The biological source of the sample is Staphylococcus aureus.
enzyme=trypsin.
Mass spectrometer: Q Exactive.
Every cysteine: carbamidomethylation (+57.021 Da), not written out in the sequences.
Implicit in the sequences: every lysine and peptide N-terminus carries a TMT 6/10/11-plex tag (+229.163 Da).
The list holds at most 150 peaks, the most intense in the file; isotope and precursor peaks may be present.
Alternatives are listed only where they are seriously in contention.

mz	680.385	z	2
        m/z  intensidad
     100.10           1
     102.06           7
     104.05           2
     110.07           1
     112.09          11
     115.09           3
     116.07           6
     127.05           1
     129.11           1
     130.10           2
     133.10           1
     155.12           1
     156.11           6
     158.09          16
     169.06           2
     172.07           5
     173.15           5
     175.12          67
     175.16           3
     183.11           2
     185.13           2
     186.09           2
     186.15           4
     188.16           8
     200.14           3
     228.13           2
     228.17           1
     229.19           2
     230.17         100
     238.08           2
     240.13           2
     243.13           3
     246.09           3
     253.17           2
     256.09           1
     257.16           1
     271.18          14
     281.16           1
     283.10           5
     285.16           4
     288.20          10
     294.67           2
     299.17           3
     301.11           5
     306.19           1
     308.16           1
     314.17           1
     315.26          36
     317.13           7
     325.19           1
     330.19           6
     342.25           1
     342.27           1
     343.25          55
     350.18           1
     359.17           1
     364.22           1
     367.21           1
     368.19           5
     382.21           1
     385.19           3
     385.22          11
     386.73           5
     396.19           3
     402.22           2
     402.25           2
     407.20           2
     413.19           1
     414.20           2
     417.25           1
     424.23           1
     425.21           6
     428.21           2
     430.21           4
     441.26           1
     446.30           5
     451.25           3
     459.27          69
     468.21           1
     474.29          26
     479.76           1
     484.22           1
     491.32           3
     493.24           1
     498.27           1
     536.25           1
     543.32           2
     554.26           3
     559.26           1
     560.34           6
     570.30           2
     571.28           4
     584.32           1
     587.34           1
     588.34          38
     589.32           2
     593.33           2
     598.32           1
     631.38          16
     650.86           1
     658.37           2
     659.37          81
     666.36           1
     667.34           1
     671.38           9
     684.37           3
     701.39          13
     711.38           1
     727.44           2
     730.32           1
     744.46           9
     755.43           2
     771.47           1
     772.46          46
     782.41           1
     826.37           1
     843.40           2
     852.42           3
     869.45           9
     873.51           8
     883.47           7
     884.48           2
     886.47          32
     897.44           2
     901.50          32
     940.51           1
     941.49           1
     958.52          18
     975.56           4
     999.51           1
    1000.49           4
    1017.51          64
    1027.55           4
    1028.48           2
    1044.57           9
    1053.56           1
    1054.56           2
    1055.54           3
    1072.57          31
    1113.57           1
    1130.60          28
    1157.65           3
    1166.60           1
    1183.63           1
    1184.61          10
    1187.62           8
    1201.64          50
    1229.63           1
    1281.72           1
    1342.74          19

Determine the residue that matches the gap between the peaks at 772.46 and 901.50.
The spacing comes out at 129.04. That corresponds to glutamate (E), residue mass 129.04.

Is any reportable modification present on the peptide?
No reportable modification.

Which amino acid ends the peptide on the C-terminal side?
R, that is, arginine.

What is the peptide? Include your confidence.
LMNALEGNLR
Match probability: 99%

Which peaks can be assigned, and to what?
102.06: E immonium
104.05: M immonium
112.09: R-NH3 immonium
129.11: R immonium
158.09: y1-NH3+
172.07: internal GN
175.12: y1+
185.13: internal AL
186.09: internal NA
200.14: internal NL-CO
228.13: internal NL
230.17: cleaved tag
243.13: internal LE
246.09: internal MN
271.18: y2-NH3+
283.10: internal EGN-H2O
285.16: internal GNL
288.20: y2+
299.17: internal NAL
301.11: internal EGN
314.17: internal ALE
315.26: a1+
317.13: internal MNA
343.25: b1+
385.22: y3-NH3+
402.25: y3+
414.20: internal LEGN
428.21: internal NALE
430.21: internal MNAL
441.26: y4-H2O+
446.30: a2+
459.27: y4+
474.29: b2+
560.34: a3+
570.30: y5-H2O+
571.28: y5-NH3+
588.34: b3+
631.38: a4+
659.37: b4+
671.38: precursor-H2O++
684.37: y6-NH3+
701.39: y6+
744.46: a5+
755.43: b5-NH3+
772.46: b5+
869.45: y8-NH3+
873.51: a6+
886.47: y8+
901.50: b6+
940.51: b7-H2O+
941.49: b7-NH3+
958.52: b7+
999.51: y9-H2O+
1000.49: y9-NH3+
1017.51: y9+
1044.57: a8+
1054.56: b8-H2O+
1055.54: b8-NH3+
1072.57: b8+

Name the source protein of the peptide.
Hydrolase (ydeN, A0A0D1GYH8), residues 145 to 154; it is shared, with other genes numbering 3.

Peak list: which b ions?
b1, b2, b3, b4, b5, b6, b7 and b8.

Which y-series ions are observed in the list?
y1, y2, y3, y4, y6, y8 and y9.